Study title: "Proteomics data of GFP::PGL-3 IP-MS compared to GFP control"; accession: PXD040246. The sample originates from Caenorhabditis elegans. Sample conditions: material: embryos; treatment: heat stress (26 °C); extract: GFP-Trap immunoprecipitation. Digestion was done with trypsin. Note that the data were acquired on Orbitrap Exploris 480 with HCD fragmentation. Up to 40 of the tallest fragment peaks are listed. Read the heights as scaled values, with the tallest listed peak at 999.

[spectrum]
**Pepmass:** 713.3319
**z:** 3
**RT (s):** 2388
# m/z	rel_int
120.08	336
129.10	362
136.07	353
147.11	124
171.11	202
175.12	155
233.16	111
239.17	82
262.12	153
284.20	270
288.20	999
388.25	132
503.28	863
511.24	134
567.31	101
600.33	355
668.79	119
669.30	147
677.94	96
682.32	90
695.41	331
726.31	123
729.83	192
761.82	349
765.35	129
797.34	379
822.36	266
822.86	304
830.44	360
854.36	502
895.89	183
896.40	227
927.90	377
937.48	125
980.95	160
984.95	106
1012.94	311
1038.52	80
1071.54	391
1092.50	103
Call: IGLFNAADEADADREM[Oxidation]DIR, probability 0.99
Modified residues: oxidation on M16
Backbone bonds with an ion: 11 of 18
Organism: Caenorhabditis elegans
Observed mass: 2136.974 Da
Stretches of unproven order: E9-D11, A12-D17
Annotation: y1 175.12, y2 288.20, y8(2+) 511.24, y11(2+) 668.79, y12(2+) 726.31, y13(2+) 761.82, y14(2+) 797.34, y15(2+) 854.36, y16(2+) 927.90, y18(2+) 1012.94, b2 171.11, b3 284.20, y13-64(2+) 729.83, y14-64(2+) 765.35, y15-64(2+) 822.36, y16-64(2+) 895.89, y18-64(2+) 980.95, int FN 262.12, F immonium 120.08, y11(2+) M+1 669.30, y15-64(2+) M+1 822.86, y16-64(2+) M+1 896.40